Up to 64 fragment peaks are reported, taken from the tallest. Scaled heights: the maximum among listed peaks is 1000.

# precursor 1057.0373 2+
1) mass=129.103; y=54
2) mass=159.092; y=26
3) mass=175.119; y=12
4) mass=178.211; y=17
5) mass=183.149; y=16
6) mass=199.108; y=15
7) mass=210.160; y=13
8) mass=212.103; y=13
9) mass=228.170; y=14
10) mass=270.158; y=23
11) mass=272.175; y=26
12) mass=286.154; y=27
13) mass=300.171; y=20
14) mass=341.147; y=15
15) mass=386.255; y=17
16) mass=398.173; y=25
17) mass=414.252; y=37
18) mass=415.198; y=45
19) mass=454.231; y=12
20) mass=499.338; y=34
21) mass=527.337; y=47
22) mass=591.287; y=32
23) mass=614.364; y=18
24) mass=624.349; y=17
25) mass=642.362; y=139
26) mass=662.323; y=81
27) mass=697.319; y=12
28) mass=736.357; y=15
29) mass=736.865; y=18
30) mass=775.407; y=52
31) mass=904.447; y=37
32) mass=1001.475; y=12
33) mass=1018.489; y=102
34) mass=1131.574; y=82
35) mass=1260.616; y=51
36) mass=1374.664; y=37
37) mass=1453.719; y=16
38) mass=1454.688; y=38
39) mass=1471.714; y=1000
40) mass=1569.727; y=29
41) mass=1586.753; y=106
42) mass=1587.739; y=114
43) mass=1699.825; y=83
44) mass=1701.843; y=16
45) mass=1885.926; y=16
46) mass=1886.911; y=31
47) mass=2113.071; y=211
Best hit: KVWLDPNEINEIANTNSR
Confidence in the match: 0.99
Not ruled out: none in contention
Mods: none; Chemical formula: C91H145N27O31; Calculated monoisotopic mass: 2112.0600 Da; Mass error: +0.0 ppm; Bonds covered: 13 of 17; Order not fixed by the main ion series: K1-V2, N14-S17
Matched peaks: 1471.714 -> y13, 2113.071 -> parent, 642.362 -> b5, 1586.753 -> y14, 1018.489 -> y9, 1699.825 -> y15, 1131.574 -> y10, 662.323 -> y6, 775.407 -> y7, 1260.616 -> y11, 527.337 -> b4, 415.198 -> internal-WLD, 1454.688 -> y13-NH3, 904.447 -> y8, 1374.664 -> y12, 414.252 -> b3, 499.338 -> a4, 591.287 -> y5, 1569.727 -> y14-NH3, 286.154 -> internal-VW, 159.092 -> Imm-W, 272.175 -> internal-WL-CO, 300.171 -> internal-WL, 614.364 -> a5, 736.865 -> y13++ isotope, 624.349 -> b5-H2O, 386.255 -> a3, 1885.926 -> y16, 1453.719 -> y13-H2O, 341.147 -> internal-PNE, 736.357 -> y13++, 228.170 -> b2, 210.160 -> b2-H2O, 212.103 -> internal-PN, 454.231 -> internal-PNEI, 1001.475 -> y9-NH3, 697.319 -> internal-PNEINE, 175.119 -> y1

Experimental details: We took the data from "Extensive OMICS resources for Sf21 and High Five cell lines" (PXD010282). Organisms in this study: Spodoptera frugiperda and Trichoplusia ni. Sample details: strain: High Five; material: cells; extract: tryptic peptides, high pH reversed-phase prefractionated; method: MaxQuant Andromeda peak list, HCD FTMS. Digestion was done with trypsin. Fragment peaks have been charge-reduced to 1+ wherever their charge could be determined.